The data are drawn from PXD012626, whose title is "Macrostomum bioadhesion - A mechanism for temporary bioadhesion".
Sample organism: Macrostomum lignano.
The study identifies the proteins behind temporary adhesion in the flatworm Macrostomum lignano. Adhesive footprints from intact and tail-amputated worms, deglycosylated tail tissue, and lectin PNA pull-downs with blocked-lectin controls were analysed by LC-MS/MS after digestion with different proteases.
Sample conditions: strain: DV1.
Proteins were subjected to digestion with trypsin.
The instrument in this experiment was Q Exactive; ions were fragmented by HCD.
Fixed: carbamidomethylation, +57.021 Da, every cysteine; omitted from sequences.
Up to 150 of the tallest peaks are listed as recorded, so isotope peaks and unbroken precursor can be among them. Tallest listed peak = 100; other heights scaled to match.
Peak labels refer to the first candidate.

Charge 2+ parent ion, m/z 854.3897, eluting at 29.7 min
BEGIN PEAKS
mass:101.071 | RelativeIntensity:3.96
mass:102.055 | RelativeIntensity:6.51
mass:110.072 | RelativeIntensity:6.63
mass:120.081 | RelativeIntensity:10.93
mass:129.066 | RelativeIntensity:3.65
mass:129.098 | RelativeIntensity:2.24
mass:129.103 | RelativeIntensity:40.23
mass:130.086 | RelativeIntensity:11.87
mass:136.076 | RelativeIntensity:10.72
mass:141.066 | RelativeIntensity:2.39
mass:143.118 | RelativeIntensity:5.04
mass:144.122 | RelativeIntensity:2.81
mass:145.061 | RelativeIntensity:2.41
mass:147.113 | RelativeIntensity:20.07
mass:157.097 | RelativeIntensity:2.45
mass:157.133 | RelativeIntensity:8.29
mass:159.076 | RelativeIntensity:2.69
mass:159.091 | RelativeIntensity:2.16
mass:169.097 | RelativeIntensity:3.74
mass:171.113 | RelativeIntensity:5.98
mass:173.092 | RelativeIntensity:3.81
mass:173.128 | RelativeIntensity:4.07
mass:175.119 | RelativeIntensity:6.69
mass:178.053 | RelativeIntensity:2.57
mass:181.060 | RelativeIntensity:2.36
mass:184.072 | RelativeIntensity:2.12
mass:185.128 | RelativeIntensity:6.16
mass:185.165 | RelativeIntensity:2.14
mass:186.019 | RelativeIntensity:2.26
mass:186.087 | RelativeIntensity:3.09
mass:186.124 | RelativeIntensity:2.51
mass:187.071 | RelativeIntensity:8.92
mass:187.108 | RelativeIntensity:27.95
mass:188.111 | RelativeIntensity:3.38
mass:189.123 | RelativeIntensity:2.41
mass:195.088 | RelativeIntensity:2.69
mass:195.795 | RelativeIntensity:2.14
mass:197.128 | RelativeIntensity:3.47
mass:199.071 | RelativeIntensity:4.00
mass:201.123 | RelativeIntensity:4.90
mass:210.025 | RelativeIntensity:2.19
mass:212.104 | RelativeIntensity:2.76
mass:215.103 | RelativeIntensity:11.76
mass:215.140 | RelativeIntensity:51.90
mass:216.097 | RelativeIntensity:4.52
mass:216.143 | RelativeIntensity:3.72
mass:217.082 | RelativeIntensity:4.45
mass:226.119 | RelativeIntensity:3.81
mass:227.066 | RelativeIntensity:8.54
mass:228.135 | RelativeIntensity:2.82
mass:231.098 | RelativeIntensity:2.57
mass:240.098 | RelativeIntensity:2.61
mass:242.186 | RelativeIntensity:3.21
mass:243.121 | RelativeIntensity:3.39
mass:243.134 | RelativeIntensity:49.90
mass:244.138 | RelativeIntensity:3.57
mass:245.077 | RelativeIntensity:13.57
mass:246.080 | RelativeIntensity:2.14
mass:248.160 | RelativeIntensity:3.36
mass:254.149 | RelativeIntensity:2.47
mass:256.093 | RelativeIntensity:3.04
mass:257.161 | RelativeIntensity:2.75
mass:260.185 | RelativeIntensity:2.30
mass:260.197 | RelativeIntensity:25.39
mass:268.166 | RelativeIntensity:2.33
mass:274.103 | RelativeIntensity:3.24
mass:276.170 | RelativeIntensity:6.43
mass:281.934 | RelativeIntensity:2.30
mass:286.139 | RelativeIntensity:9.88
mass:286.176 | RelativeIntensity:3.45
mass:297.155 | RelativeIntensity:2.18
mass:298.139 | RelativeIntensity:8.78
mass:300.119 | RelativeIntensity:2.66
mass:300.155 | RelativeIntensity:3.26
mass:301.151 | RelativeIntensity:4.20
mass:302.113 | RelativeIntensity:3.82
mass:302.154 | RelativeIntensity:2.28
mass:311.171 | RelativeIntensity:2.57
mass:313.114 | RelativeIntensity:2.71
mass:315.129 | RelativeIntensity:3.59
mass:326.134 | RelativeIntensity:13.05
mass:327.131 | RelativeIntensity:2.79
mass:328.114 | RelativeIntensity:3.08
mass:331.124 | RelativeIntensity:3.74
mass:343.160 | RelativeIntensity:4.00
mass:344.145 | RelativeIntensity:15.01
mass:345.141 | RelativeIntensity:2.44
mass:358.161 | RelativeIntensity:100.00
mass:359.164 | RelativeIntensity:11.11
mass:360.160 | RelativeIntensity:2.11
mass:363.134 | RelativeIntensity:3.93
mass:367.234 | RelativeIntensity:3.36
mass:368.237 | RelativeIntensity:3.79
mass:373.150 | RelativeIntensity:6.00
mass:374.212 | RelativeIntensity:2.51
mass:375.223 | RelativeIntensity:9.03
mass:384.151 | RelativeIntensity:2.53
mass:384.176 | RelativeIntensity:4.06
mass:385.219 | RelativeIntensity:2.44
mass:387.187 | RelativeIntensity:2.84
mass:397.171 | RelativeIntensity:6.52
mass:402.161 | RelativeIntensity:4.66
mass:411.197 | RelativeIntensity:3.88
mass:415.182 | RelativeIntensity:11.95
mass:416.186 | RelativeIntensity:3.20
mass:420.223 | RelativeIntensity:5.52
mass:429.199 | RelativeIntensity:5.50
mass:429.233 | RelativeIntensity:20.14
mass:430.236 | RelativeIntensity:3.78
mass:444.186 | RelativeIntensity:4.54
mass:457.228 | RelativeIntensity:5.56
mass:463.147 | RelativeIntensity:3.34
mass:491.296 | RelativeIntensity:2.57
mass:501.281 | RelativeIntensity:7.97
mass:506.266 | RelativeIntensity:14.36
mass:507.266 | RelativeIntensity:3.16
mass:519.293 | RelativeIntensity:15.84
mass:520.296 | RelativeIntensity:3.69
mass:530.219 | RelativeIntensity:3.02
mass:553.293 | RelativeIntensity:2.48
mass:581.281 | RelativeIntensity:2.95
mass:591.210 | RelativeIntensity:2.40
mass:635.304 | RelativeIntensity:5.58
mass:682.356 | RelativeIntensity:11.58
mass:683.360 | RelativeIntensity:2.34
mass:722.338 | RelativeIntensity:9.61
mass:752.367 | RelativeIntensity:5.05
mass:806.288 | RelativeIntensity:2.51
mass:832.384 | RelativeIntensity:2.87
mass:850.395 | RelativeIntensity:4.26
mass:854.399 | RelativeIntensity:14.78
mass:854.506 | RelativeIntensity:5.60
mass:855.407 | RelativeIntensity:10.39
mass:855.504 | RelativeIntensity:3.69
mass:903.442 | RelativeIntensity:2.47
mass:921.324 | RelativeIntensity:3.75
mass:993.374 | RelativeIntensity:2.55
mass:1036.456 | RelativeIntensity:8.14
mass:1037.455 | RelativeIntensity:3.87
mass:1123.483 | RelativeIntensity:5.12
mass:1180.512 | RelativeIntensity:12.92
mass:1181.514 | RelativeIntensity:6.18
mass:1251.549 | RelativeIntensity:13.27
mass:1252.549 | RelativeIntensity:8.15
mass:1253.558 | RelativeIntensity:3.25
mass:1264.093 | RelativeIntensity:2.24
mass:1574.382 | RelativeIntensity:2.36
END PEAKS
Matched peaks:
  147.11 y1
  260.20 y2
  375.22 y3
  506.27 y4
  635.30 y5
  722.34 y6
  850.40 y7
  1036.46 y9
  1123.48 y10
  1180.51 y11
  1251.55 y12
  243.13 b2
  358.16 b3
  457.23 b4
  129.10 y1-H2O
  130.09 y1-NH3
  242.19 y2-H2O
  832.38 y7-H2O
  215.14 a2
  429.23 a4
  129.07 AG internal
  143.12 VA-CO internal
  145.06 GS internal
  159.08 GE-CO internal
  171.11 VA internal
  187.07 GE internal
  187.11 DV-CO internal
  199.07 SE-H2O internal
  215.10 DV internal
  216.10 QS internal
  217.08 SE internal
  227.07 ED-H2O internal
  228.14 VAG internal
  245.08 ED internal
  256.09 SGE-H2O internal
  274.10 SGE internal
  286.14 DVA internal
  315.13 GEQ internal
  326.13 EDV-H2O internal
  327.13 EQS-H2O internal
  331.12 GSGE internal
  343.16 DVAG internal
  344.15 EDV internal
  345.14 EQS internal
  360.16 MDI internal
  402.16 SGEQ internal
  415.18 EDVA internal
  463.15 SEMD internal
  101.07 imm. Q
  102.06 imm. E
  188.11 DV-CO internal isotope
  216.14 a2 isotope
  244.14 b2 isotope
  246.08 ED internal isotope
  359.16 b3 isotope
  416.19 EDVA internal isotope
  430.24 a4 isotope
  507.27 y4 isotope
  1037.46 y9 isotope
  1181.51 y11 isotope
  1252.55 y12 isotope
  1253.56 y12 2nd isotope
Sequences that fit:
- IEDVAGSGEQSEMDIK | 99%
Modified residues: none
Chemical formula: C69H114N18O30S
Intensity explained: 66%
Cleavages seen: 13 of 15
Precursor neutral mass: 1706.765 Da
Specificity: one end was not made by the enzyme
Stretches of unproven order: I1-E2, G8-E9